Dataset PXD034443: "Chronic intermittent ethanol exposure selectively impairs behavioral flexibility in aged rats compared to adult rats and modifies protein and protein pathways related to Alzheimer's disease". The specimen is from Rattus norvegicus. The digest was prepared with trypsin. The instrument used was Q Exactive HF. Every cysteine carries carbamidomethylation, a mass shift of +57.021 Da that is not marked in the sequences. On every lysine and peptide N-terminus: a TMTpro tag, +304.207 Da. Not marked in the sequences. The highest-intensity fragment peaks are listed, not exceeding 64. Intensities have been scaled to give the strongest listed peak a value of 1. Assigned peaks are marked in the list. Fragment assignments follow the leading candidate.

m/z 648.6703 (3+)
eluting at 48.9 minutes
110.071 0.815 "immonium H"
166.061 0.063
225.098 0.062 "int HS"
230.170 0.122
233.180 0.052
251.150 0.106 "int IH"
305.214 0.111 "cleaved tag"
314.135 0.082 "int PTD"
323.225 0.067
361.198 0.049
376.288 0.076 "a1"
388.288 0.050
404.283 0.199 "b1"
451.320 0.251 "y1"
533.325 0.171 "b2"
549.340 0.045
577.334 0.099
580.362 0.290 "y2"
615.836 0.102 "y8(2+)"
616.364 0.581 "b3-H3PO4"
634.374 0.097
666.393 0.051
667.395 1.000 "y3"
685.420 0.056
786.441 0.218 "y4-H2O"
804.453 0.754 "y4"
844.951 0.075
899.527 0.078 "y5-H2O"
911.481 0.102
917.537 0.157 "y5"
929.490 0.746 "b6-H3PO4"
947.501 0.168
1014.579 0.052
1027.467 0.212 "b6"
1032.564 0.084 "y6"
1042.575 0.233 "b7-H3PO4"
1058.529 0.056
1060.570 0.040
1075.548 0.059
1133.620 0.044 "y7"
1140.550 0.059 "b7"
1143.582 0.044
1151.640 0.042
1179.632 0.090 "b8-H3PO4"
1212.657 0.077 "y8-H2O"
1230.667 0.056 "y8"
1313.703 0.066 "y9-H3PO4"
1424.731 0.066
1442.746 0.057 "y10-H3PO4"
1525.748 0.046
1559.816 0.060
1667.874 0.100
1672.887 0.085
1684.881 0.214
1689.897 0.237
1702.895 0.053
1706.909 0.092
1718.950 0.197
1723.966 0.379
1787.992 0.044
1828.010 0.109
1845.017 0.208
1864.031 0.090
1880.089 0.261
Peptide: VET(+79.97)PTDIHSEK
ID confidence: 98%
Chemical formula: C69[13C]14H137N16[15N]4O30P
Theoretical neutral mass: 1942.9898 Da
Error: -0.4 ppm
Explained intensity: 65%
Bonds covered: 10 of 10